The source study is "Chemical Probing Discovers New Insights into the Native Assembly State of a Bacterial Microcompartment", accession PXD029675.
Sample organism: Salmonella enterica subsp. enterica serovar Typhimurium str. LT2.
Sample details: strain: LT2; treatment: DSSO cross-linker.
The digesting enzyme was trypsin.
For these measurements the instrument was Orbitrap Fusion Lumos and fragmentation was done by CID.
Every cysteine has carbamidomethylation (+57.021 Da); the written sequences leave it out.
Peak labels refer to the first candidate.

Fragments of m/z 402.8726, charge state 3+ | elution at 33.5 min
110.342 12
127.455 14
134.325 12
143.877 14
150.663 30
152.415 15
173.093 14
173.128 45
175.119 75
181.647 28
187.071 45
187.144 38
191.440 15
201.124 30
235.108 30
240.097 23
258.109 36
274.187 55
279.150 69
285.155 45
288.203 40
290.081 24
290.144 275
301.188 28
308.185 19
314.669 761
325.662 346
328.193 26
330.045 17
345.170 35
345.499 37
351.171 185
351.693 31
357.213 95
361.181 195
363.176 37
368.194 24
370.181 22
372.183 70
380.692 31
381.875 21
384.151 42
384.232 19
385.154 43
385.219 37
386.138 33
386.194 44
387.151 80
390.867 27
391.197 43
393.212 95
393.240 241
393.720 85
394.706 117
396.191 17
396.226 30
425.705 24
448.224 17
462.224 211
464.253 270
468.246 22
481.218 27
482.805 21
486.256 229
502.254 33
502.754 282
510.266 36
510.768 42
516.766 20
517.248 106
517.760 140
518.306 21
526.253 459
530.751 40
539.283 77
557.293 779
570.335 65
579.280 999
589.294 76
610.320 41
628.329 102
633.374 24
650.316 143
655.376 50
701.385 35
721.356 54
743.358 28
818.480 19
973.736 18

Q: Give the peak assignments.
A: 464.25 (y4); 579.28 (y5); 290.14 (y5^2); 650.32 (y6); 325.66 (y6^2); 721.36 (y7); 361.18 (y7^2); 425.71 (y8^2); 517.76 (y10^2); 173.09 (b2); 357.21 (b4); 486.26 (b5); 557.29 (b6); 628.33 (b7); 743.36 (b8); 468.25 (b5-18); 539.28 (b6-18); 610.32 (b7-18); 187.07 (int(AD)); 258.11 (int(AAD)); 387.15 (int(EAAD))

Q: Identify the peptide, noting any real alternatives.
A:
- TAAIEAADAM[Oxidation]VK - very strong, 99%

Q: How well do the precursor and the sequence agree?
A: -0.2 ppm, based on a calculated m/z of 402.8727.